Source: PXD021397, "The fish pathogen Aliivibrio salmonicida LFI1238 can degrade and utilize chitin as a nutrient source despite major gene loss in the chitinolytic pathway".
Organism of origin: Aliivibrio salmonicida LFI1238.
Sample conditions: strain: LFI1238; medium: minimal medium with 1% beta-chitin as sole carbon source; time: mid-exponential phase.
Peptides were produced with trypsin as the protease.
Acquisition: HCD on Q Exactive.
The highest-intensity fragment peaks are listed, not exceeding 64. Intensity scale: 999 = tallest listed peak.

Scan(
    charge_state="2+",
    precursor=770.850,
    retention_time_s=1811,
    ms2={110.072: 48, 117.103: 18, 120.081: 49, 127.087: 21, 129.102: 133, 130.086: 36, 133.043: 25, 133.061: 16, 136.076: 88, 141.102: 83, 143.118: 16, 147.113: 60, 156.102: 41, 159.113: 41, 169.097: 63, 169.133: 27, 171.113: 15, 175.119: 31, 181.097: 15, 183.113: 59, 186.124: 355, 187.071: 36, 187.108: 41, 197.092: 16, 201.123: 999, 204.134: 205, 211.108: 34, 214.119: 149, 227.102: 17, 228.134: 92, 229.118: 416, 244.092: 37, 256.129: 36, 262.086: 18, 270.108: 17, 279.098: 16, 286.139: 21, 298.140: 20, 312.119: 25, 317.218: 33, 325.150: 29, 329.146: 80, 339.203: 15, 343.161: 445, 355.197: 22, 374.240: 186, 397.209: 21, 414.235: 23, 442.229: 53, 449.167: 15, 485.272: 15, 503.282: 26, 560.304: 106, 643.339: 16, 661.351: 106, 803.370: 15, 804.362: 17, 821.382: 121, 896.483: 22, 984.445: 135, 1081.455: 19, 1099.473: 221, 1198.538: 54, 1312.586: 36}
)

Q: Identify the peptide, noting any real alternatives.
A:
1. DINVDYC[Carbamidomethyl]TGEGLGK	near certain, 99%

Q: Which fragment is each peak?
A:
147.113: y1 +K
204.134: y2 +G
317.218: y3 +L
374.240: y4 +G
503.282: y5 +E
560.304: y6 +G
661.351: y7 +T
821.382: y8 +C[Carbamidomethyl]
984.445: y9 +Y
1099.473: y10 +D
1198.538: y11 +V
1312.586: y12 +N
229.118: b2 +DI
343.161: b3 +N
442.229: b4 +V
129.102: y1-H2O
130.086: y1-NH3
186.124: y2-H2O
187.108: y2-NH3
485.272: y5-H2O
643.339: y7-H2O
803.370: y8-H2O
804.362: y8-NH3
1081.455: y10-H2O
211.108: b2-H2O
325.150: b3-H2O
201.123: a2
414.235: a4
143.118: internal GL-CO
171.113: internal GL
187.071: internal GE
214.119: internal NV
228.134: internal IN
244.092: internal GEG
262.086: internal C[Carbamidomethyl]T
279.098: internal DY
329.146: internal NVD
133.043: immonium C(cam)
136.076: immonium Y